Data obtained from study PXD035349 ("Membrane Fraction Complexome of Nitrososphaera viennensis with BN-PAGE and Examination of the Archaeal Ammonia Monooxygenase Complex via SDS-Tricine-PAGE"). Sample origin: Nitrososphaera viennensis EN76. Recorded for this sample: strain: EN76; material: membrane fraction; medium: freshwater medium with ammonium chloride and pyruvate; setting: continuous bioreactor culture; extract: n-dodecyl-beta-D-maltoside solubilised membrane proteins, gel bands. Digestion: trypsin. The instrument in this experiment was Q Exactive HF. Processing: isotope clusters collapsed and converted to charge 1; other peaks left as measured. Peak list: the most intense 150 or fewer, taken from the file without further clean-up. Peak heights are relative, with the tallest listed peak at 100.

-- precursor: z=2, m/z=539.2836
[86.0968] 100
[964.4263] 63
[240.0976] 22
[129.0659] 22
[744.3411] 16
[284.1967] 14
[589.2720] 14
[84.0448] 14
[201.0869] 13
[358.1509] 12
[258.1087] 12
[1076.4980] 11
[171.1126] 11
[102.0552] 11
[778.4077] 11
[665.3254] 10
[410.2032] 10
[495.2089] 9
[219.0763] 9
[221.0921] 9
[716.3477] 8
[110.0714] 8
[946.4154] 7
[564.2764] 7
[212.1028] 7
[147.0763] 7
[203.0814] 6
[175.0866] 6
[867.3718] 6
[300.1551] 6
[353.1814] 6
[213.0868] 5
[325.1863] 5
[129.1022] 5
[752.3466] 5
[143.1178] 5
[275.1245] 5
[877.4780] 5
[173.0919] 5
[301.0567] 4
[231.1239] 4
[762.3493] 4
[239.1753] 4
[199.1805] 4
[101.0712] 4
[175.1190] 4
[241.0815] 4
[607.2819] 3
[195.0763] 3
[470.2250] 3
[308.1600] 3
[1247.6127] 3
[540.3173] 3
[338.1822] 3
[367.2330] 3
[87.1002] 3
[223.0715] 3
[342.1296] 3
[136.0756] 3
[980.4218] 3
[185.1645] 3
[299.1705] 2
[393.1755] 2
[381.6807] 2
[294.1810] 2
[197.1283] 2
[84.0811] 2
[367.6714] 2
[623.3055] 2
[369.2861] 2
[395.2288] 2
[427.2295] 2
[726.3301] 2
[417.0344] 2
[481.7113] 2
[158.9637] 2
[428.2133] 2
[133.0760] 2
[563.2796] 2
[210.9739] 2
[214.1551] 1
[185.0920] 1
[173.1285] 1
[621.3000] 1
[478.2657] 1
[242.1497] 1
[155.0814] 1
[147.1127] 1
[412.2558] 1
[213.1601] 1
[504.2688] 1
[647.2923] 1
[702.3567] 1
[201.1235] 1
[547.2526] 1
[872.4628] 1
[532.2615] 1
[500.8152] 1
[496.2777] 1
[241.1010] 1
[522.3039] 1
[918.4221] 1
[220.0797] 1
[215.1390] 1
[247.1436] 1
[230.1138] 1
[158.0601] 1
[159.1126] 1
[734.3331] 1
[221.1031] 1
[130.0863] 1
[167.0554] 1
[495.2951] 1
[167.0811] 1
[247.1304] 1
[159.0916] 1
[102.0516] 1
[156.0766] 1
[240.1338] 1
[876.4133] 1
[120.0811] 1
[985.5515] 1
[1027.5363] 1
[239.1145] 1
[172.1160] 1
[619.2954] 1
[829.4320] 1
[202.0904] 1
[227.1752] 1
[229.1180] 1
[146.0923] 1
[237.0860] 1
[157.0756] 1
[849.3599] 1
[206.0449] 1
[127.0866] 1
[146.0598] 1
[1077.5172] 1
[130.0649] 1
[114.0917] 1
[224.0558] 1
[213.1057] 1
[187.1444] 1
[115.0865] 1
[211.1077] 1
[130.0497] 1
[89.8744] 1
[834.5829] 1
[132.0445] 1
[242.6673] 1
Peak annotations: y1 175.12, y2 338.18, y4 564.28, y5 665.33, y6 778.41, y7 877.48, b2 201.09, b3 300.16, y4-NH3 547.25, b4-H2O 395.23, b5-H2O 496.28, a2 173.09, immonium E-H2O 84.04, immonium L/I 86.10, immonium E 102.06, immonium Y 136.08, immonium L/I iso1 87.10, b2 iso1 202.09
Call: AEVITPEYR, 99%
Modifications: none
Molecular formula: C48H76N12O16
From protein: TPM domain-containing protein (NVIE_017510, A0A060HHE5)
Precursor neutral mass: 1076.553 Da